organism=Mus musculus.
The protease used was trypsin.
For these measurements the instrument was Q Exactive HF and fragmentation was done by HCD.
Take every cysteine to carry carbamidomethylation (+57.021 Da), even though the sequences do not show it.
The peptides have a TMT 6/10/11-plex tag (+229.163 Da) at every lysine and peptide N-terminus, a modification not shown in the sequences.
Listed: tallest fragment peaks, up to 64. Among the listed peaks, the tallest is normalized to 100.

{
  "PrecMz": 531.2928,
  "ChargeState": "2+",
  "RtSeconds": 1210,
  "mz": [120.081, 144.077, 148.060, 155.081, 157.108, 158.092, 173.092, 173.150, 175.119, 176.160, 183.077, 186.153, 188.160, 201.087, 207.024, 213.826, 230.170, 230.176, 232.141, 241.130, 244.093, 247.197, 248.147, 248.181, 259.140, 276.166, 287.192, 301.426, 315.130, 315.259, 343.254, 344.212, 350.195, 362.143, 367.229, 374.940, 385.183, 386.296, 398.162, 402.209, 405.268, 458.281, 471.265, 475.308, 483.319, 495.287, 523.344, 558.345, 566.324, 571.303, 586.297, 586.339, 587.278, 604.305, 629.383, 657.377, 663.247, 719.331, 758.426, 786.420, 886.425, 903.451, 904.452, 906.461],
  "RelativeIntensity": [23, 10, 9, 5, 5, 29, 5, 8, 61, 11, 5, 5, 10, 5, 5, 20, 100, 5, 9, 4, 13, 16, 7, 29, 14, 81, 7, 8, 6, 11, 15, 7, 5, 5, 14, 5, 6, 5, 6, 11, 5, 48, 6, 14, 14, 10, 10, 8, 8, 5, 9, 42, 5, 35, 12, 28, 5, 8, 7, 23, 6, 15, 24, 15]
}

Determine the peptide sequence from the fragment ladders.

For the precursor at m/z 531.2928 in charge state 2+, the neutral mass is 1060.571 Da.

y ladder, read from the C-terminal end, beginning with water plus a proton (19.018):
y1 175.119: +156.101 = R
y2 276.166: +101.047 = T
y ion 604.305: +328.139 = an unread stretch
y ion 719.331: +115.026 = D
Going from the last y ion to the whole peptide (MH+): 342.25 = L/I with the terminal +229.16

b ions read from the N-terminal end; the starting point is a proton (1.007):
b1 343.254: +342.247 = L/I with the terminal +229.16
b2 458.281: +115.027 = D
b3 586.339: +128.058 = Q
b4 657.377: +71.038 = A
b5 786.420: +129.043 = E
How far from the last b ion to MH+ minus water? 257.15 = a gap, perhaps R + T

We match the spectrum to LDQAETR, calculated mass 1060.572 Da. The mass differences alone cannot distinguish L from I.

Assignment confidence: firm
Peak assignments: y1-H2O (157.108) | y1-NH3 (158.092) | internal AE-CO (173.092) | y1 (175.119) | internal AE-H2O (183.077) | internal AE (201.087) | intact tag (230.170) | internal DQ (244.093) | y2-NH3 (259.140) | y2 (276.166) | internal DQA (315.130) | a1 (315.259) | b1 (343.254) | b2 (458.281) | a3 (558.345) | y5-H2O (586.297) | b3 (586.339) | y5-NH3 (587.278) | y5 (604.305) | a4 (629.383) | b4 (657.377) | y6 (719.331) | a5 (758.426) | b5 (786.420)